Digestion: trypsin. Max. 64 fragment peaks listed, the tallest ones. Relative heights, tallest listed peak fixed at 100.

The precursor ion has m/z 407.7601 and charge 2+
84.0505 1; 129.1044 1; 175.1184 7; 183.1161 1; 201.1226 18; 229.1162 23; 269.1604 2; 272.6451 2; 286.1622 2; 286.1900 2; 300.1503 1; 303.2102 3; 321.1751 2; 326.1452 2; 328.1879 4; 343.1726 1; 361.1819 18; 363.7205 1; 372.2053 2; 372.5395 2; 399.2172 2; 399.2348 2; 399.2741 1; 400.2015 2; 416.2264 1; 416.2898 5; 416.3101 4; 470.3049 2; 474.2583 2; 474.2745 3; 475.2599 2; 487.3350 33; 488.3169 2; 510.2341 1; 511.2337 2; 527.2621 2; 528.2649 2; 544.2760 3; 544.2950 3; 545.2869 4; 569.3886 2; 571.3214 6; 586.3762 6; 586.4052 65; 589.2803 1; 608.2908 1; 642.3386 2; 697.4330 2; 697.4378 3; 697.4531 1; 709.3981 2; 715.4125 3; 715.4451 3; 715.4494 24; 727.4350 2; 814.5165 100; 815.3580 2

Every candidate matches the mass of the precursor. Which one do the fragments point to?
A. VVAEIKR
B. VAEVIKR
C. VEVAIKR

C; VEVAIKR.

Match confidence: confident, 99%
Peak labels:
- 175.12: y(1)
- 201.12: a(2)
- 229.12: b(2)
- 286.19: y(2)-NH3
- 303.21: y(2)
- 328.19: b(3)
- 399.22: b(4)
- 399.27: y(3)-NH3
- 416.29: y(3)
- 470.30: y(4)-NH3
- 487.34: y(4)
- 586.41: y(5)
- 697.44: y(6)-H2O
- 715.45: y(6)
- 814.52: p